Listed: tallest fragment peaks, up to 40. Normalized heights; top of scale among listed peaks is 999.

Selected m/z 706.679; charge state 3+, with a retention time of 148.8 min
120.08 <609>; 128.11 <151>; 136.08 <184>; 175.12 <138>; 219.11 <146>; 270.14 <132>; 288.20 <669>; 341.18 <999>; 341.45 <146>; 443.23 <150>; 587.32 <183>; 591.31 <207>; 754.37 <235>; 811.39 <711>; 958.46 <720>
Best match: [+42.0106]-INAFVPLSEM[+15.9949]FGYSTDLR
How sure: fairly high, 85%
Could also be: other (very low, 15%)
PTMs: acetylation on the N-terminus and oxidation on M10
Monoisotopic mass: 2117.0139 Da
Matched intensity: 94%
Bonds covered: 9 of 17
What each peak is:
120.08 <609> imm F; 128.11 <151> a1; 136.08 <184> imm Y; 175.12 <138> y1; 219.11 <146> internal AF; 270.14 <132> b2; 288.20 <669> y2; 341.18 <999> b3; 341.45 <146> ?; 443.23 <150> ?; 587.32 <183> b5; 591.31 <207> y5; 754.37 <235> y6; 811.39 <711> y7; 958.46 <720> y8

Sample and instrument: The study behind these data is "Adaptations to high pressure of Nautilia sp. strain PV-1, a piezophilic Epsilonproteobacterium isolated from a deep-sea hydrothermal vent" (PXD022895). Biological source: Nautilia sp. PV-1. Cells lysed in Laemmli buffer with sonication and urea, SDS-PAGE gel bands trypsin-digested, peptides desalted on a precolumn and separated on a 75 µm nano column; label-free spectral counting on Q Exactive HF with nanoelectrospray. Protein cleavage by trypsin. The experiment used Q Exactive HF as its mass spectrometer.